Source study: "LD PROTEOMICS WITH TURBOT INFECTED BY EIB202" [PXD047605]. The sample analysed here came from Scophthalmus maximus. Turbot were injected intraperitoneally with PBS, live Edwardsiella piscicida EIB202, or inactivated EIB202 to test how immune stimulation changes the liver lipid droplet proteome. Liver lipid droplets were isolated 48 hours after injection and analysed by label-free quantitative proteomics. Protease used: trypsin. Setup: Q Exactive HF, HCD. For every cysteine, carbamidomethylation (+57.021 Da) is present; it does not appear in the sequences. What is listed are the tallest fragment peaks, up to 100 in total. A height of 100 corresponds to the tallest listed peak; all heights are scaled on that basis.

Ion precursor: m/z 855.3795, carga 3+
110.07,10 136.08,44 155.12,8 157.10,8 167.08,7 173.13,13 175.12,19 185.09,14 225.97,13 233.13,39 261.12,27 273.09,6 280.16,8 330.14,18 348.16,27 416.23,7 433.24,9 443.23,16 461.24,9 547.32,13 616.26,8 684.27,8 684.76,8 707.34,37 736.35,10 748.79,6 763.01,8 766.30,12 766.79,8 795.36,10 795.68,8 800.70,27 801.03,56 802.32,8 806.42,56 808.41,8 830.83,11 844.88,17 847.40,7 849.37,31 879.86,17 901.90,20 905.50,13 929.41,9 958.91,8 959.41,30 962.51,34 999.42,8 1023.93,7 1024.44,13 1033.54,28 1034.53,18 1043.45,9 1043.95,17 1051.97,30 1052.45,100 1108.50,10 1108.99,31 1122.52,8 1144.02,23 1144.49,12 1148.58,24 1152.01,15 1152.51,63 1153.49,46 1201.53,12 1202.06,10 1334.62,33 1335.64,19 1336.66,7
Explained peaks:
| m/z | ion |
|---|---|
| 175.12 | y1 +R |
| 547.32 | y5 |
| 707.34 | y6 +C |
| 806.42 | y7 +V |
| 905.50 | y8 +V |
| 962.51 | y9 +G |
| 1033.54 | y10 +A |
| 1148.58 | y11 +D |
| 1334.62 | y13 +GE |
| 736.35 | y14^2 +H |
| 844.88 | y16^2 +CG |
| 901.90 | y17^2 +N |
| 959.41 | y18^2 +N[Deamidated] |
| 1023.93 | y19^2 +E |
| 1052.45 | y20^2 +G |
| 1108.99 | y21^2 +I |
| 1152.51 | y22^2 +S |
| 801.03 | y23^3 +P |
| 261.12 | b2 +YP |
| 348.16 | b3 +S |
| 461.24 | b4 +I |
| 766.30 | b14^2 |
| 879.86 | b17^2 +AGV |
| 1043.45 | y20-H2O^2 |
| 1043.95 | y20-NH3^2 |
| 330.14 | b3-H2O |
| 443.23 | b4-H2O |
| 233.13 | a2 |
| 849.37 | precursor-H2O^3 |
| 157.10 | internal GV |
| 167.08 | internal PS-H2O |
| 185.09 | internal PS |
| 110.07 | Imm-H |
| 136.08 | Imm-Y |
| 1024.44 | y19^2 isotope |
Assignment: YPSIGEN[Deamidated]NCGHGEDAGVVCSATIR
Estimated probability: 90%
Not ruled out: YPSIGENN[Deamidated]CGHGEDAGVVCSATIR - 5%
PTMs: deamidation on N7 | Precursor mass error: +3.9 ppm | Explained intensity: 68% | Bonds covered: 18 of 23 | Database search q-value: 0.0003 | Measured neutral mass: 2563.117 Da | Order taken from the database: C9-G10, G12-E13, S20-I23